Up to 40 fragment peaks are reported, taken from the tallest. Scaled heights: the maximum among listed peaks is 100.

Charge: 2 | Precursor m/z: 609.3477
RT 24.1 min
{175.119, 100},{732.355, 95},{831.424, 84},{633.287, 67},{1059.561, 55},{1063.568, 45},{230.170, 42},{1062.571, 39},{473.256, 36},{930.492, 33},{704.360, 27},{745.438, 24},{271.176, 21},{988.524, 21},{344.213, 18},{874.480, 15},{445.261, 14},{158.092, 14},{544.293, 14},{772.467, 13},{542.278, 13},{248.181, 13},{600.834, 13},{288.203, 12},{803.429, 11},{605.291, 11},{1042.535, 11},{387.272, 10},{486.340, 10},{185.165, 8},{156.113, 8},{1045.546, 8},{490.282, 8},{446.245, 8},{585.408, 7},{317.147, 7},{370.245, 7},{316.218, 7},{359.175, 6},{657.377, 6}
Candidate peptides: {"(+229.16)-NEC(+57.02)VVVIR": "99%"}
Modified residues: a TMT 6/10/11-plex tag on the N-terminus and carbamidomethylation on C3 | Formula: C49[13C]4H93N14[15N]O15S | Calculated mass: 1216.6801 Da | Intensity explained: 71% | Taxon: Rattus norvegicus | Measured neutral mass: 1216.681 Da
Peak labels: 175.119 y1 | 732.355 b4 | 831.424 b5 | 633.287 b3 | 230.170 cleaved tag | 473.256 b2 | 930.492 b6 | 704.360 a4 | 745.438 y6 | 271.176 y2-17 | 344.213 b1 | 874.480 y7 | 445.261 a2 | 158.092 y1-17 | 600.834 prec-17^2 | 288.203 y2 | 803.429 a5 | 605.291 a3 | 387.272 y3 | 486.340 y4 | 585.408 y5 | 370.245 y3-17 | 316.218 a1 | 359.175 int C(+57.02)VV

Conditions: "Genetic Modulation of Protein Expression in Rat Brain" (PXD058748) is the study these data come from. The sample originates from Rattus norvegicus. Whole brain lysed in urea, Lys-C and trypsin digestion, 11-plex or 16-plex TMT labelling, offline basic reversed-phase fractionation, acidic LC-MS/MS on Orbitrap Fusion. Experimental condition: material: whole brain. Peptides were produced with trypsin as the protease. Data were collected with HCD fragmentation on Orbitrap Fusion.